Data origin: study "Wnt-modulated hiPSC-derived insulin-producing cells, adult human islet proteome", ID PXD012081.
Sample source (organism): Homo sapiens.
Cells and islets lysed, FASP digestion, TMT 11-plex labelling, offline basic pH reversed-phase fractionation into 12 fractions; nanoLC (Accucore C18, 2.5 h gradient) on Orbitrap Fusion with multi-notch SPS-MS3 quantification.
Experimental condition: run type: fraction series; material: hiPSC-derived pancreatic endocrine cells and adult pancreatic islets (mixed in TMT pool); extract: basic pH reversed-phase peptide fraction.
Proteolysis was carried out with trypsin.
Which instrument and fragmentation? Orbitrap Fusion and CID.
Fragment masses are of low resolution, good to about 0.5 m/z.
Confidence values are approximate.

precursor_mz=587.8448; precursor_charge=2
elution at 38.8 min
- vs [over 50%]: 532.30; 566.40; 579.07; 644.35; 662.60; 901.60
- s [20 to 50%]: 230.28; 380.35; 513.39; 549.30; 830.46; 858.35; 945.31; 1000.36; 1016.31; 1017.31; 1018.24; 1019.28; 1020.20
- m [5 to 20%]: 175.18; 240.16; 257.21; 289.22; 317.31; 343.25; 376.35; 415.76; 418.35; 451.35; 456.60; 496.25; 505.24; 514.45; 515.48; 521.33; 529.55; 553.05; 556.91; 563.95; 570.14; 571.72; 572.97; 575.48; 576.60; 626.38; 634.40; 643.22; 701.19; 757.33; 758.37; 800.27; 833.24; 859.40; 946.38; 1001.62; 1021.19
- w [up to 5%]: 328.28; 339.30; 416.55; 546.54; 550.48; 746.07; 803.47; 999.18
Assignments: 662.60 = b4; 579.07 = parent-H2O++; 644.35 = b4-H2O; 901.60 = b7; 1000.36 = b8; 513.39 = y5; 549.30 = b3; 830.46 = b6; 858.35 = y8; 757.33 = y7; 626.38 = y6; 418.35 = b2; 496.25 = y5-NH3; 317.31 = b1; 175.18 = y1; 634.40 = a4; 514.45 = y5 13C; 289.22 = a1; 859.40 = y8 13C; 758.37 = y7 13C; 521.33 = a3; 328.28 = y3-NH3; 550.48 = b3 13C
Peptide candidates: {"[TMT6plex]-STMLPAAVR": "99%"}
Mods: a TMT 6/10/11-plex tag on the N-terminus
Monoisotopic mass: 1173.6743 Da
Precursor mass error: +0.7 ppm
Explained intensity: 49%
Cleavages seen: 7 of 8
Source protein: Protein transport protein Sec24D (SEC24D, O94855)
Position in protein: 899-907
Species: Homo sapiens
Stretches of unproven order: P5-A6